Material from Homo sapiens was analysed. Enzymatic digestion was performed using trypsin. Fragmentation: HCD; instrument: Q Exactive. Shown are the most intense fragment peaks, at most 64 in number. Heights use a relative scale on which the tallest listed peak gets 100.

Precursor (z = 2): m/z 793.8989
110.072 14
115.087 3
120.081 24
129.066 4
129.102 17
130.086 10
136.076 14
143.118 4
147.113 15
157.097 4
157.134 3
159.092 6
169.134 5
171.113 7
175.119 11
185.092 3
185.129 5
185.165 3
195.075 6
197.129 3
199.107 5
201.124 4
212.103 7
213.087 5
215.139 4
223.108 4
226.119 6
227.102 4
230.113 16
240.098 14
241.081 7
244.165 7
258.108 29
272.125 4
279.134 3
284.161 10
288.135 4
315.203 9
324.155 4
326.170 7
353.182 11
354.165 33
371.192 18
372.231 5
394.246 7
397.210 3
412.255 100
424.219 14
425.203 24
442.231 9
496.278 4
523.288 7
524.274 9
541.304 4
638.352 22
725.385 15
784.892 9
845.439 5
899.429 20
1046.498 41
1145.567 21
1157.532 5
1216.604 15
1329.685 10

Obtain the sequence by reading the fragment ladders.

Precursor at m/z 793.8989 and 2+, hence neutral mass 1585.783 Da.

y-ion series, C-terminus onward, starting at 19.018 (water plus a proton):
y1 147.113: +128.095 = K
y3 315.203: +168.090 = a gap that fits A + P (order open)
y4 412.255: +97.052 = P
y6 638.352: +226.097 = a gap that fits E + P (order open)
y7 725.385: +87.033 = S
y8 899.429: +174.044 = C(+71.04)
y10 1145.567: +246.138 = a gap that fits F + V (order open)
y11 1216.604: +71.037 = A
y12 1329.685: +113.081 = L/I
From the end of the y ladder to the whole peptide (MH+): 257.11 = a gap that fits A + W, or E + Q (order open)

For the b series, read from the N-terminus and start from a proton (1.007):
b2 258.108: +257.101 = a gap that fits A + W, or E + Q (order open)
b3 371.192: +113.084 = L/I
b4 442.231: +71.039 = A
b5 541.304: +99.073 = V
b? 1046.498: +505.194 = a gap that this step does not resolve

Across the two ladders, b 541.304 to the complement of y 899.429: 147.06 = F
Across the two ladders, b 1046.498 to the complement of y 638.352: 97.05 = P
Across the two ladders, b 1046.498 to the complement of y 412.255: 129.04 = E

Partial sequence: <257.101>LAVFC[Propionamide]SPEP<168.090>K. L is written for L/I.

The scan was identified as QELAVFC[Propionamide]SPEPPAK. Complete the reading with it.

257.101 Da is QE, whose residues add up to 257.101.
168.090 Da is PA, whose residues add up to 168.090.
Peptide mass: 1585.781 Da (calculated).

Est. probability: 0.99
Assigned peaks: 120.081 imm(F), 129.102 y1-H2O, 130.086 y1-NH3, 143.118 AV-CO internal, 147.113 y1, 157.097 SP-CO internal, 157.134 LA-CO internal, 171.113 AV internal, 185.092 SP internal, 185.129 LA internal, 199.107 PE-CO internal, 201.124 y2-NH3, 227.102 PE internal, 230.113 a2, 240.098 b2-H2O, 241.081 b2-NH3, 258.108 b2, 315.203 y3, 324.155 PEP internal, 353.182 b3-H2O, 354.165 b3-NH3, 371.192 b3, 394.246 y4-H2O, 412.255 y4, 424.219 b4-H2O, 425.203 b4-NH3, 442.231 b4, 523.288 b5-H2O, 524.274 b5-NH3, 541.304 b5, 638.352 y6, 725.385 y7, 784.892 precursor-H2O++, 899.429 y8, 1046.498 b9, 1145.567 y10, 1157.532 b10-H2O, 1216.604 y11, 1329.685 y12